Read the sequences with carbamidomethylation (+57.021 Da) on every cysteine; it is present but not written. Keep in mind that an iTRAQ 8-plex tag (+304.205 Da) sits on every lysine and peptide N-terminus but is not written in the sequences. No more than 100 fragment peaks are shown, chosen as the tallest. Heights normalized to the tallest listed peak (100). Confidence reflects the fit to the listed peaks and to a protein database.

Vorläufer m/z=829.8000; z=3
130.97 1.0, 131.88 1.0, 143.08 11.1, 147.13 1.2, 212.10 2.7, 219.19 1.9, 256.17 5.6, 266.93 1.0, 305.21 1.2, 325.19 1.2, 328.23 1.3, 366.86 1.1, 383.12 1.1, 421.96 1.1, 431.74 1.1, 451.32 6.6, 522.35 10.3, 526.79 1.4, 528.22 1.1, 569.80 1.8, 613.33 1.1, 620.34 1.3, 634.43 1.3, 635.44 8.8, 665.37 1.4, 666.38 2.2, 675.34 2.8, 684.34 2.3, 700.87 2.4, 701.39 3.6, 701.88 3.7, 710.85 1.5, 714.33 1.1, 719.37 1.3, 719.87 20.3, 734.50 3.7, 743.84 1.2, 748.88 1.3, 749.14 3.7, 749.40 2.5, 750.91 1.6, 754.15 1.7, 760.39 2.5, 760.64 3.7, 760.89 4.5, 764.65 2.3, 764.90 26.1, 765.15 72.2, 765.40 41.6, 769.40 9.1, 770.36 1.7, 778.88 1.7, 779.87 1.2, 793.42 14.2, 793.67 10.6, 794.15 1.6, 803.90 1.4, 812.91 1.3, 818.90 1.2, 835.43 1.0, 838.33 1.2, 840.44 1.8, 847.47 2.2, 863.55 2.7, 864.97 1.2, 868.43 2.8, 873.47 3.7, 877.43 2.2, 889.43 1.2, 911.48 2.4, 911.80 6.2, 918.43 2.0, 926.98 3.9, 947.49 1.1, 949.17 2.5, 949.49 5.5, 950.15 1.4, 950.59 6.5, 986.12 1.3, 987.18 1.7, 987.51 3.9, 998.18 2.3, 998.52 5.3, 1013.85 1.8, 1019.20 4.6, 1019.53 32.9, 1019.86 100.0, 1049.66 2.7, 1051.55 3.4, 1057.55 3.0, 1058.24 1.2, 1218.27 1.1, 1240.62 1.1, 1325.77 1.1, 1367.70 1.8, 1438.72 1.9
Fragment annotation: 451.32 y1 +K, 522.35 y2 +A, 635.44 y3 +L, 734.50 y4 +V, 863.55 y5 +Q(+0.98), 950.59 y6 +S, 1049.66 y7 +V, 620.34 b2 +EW, 847.47 b5 +GGL, 1051.55 b7 +GF, 1367.70 b10 +STQ, 1438.72 b11 +A
Likeliest peptide: EWGGLGFSTQAVSQ(+0.98)VLAK
Reliability: high
Other possibilities: none in contention
Calculated mass: 2486.3630 Da
Precursor error: +6.1 ppm
Neutral mass: 2486.378 Da

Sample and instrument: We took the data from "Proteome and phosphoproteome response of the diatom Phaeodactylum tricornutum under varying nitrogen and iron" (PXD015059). The analysed material came from Phaeodactylum tricornutum. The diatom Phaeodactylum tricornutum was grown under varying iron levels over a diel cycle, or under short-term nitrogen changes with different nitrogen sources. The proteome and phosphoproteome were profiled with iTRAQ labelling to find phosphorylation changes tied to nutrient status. Experimental condition: material: cells. The digestion used trypsin. For these measurements the instrument was LTQ Orbitrap Velos.